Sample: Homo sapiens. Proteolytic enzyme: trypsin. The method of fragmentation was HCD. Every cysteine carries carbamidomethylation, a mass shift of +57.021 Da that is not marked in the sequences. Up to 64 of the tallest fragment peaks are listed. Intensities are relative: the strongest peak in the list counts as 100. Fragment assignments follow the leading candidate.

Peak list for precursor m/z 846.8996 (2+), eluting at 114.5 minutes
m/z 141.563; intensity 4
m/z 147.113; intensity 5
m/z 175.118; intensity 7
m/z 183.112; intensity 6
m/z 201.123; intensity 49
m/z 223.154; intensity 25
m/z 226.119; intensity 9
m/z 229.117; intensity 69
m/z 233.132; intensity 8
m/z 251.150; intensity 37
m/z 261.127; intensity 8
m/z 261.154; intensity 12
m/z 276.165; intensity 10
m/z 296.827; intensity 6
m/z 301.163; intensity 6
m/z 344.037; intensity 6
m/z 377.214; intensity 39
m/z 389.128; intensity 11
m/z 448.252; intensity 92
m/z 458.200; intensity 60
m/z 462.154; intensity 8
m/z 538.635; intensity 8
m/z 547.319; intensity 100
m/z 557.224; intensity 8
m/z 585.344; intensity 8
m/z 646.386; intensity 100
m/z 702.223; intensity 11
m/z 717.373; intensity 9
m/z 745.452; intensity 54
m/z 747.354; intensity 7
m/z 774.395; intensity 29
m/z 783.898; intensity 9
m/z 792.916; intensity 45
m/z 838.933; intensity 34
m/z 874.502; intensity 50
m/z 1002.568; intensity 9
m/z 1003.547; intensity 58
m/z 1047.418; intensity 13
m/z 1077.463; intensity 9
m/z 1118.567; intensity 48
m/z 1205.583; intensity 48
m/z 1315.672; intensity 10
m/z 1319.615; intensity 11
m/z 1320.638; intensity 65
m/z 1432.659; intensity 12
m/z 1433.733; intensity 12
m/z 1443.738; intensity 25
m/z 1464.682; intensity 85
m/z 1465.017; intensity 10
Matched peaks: y5 = 547.319 | y6 = 646.386 | y4 = 448.252 | y14 = 1464.682 | b2 = 229.117 | y12 = 1320.638 | y9 = 1003.547 | y7 = 745.452 | y8 = 874.502 | a2 = 201.123 | y10 = 1118.567 | y11 = 1205.583 | y3 = 377.214 | b10 = 1047.418 | int Q[Deamidated]GSD = 389.128 | y2 = 276.165 | b6-H2O = 557.224 | y1 = 175.118
Leading candidate: VQ[Deamidated]GSDSDEEVVVATTR, 0.99
Mods: deamidation on Q2 | Precursor error: -0.2 ppm | Explained intensity: 66% | Source protein: Valine--tRNA ligase (VARS1, P26640) | Protein positions: 522-537 | Protein's organism: Homo sapiens | Observed mass: 1691.785 Da | Residues whose order the peaks leave open: V1-Q2, G3-S4